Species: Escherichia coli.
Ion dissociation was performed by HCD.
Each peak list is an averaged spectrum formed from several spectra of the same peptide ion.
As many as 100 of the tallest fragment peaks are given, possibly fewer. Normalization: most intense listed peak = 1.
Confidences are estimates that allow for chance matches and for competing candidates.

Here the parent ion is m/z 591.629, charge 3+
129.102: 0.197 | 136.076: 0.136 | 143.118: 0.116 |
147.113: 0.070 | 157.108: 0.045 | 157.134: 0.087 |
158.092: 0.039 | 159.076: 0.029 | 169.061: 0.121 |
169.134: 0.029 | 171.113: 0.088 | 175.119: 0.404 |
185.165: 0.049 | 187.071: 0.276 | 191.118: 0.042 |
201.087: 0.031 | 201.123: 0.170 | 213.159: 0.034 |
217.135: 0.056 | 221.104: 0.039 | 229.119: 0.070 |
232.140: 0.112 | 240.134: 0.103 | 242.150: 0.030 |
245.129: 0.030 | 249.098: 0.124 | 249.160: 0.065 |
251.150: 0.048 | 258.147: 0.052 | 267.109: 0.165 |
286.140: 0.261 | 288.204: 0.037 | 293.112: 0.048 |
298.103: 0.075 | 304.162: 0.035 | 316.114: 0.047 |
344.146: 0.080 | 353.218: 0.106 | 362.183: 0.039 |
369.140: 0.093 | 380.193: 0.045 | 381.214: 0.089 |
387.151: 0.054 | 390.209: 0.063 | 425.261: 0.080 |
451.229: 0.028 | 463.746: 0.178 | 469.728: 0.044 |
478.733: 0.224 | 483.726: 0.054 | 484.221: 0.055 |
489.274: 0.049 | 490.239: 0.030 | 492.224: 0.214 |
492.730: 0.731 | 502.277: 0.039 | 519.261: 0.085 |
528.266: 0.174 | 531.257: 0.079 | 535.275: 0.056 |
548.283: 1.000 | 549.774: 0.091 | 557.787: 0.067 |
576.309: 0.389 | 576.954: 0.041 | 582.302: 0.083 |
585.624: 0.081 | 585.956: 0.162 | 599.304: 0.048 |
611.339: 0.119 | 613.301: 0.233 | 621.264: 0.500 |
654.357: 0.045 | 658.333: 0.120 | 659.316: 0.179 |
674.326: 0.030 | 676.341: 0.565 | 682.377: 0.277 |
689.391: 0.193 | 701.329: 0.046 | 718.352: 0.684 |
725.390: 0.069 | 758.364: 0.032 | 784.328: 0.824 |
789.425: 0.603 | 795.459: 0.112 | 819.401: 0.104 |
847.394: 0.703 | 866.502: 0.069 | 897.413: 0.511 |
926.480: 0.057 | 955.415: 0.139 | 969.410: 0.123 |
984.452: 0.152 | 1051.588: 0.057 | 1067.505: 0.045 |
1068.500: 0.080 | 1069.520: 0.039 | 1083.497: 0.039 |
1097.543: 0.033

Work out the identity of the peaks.
y_1-H2O at 157.108, y_1-NH3 at 158.092, y_1 at 175.119, int. PF-CO at 217.135, int. LQ at 242.150, int. PF at 245.129, int. EH-H2O at 249.098, int. HL at 251.150, int. EH at 267.109, y_2 at 304.162, int. EHL-H2O at 362.183, int. EHL at 380.193, y_3 at 451.229, y_7(2+) at 463.746, b_8-H2O(2+) at 483.726, b_8-NH3(2+) at 484.221, b_8(2+) at 492.730, b_4 at 502.277, y_8-H2O(2+) at 519.261, y_8(2+) at 528.266, y_4-NH3 at 531.257, y_4 at 548.283, p-H2O(3+) at 585.624, p-NH3(3+) at 585.956, b_10(2+) at 613.301, y_5-H2O at 658.333, y_5-NH3 at 659.316, y_5 at 676.341, b_6-NH3 at 701.329, b_6 at 718.352, y_12(2+) at 758.364, y_6 at 789.425, a_7 at 819.401, b_7 at 847.394, y_7 at 926.480, b_8 at 984.452, b_9 at 1097.543

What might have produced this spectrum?
1. RTPFTDEHLQPFER (confidence 0.99)

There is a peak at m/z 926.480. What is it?
The peak at m/z 926.480 comes from y_7, that is, the last 7 residues (HLQPFER), charge 1+.